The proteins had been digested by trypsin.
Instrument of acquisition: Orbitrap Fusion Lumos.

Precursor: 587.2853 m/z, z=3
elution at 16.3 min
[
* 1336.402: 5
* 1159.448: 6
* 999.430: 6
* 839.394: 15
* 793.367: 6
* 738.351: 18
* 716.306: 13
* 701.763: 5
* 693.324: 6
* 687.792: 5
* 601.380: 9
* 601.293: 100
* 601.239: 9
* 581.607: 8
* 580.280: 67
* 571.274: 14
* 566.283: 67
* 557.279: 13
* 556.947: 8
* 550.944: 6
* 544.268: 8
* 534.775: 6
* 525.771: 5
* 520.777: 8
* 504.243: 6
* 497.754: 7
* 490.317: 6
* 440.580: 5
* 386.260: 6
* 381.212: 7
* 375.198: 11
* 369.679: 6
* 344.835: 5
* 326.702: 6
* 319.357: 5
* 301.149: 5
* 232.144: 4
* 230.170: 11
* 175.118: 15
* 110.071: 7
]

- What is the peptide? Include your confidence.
  VGSK[TMT6plex]C[Carbamidomethyl]C[Carbamidomethyl]THPEAER
Assignment confidence: confident, 99%

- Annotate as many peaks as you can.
  601.29 y5; 580.28 b8²⁺; 738.35 y6; 175.12 y1; 839.39 y7; 571.27 b8-H2O²⁺; 375.20 y3; 230.17 whole tag; 601.38 b4; 581.61 prec-NH3³⁺; 381.21 b5²⁺; 110.07 imm(H); 504.24 y4; 693.32 b10²⁺; 793.37 b12²⁺; 1159.45 y9; 369.68 y6²⁺; 999.43 y8; 301.15 y5²⁺

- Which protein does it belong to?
  Albumin (ALB, P49064), residues 457 to 469.

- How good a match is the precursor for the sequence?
  Calc. m/z 587.2854, error -0.2 ppm.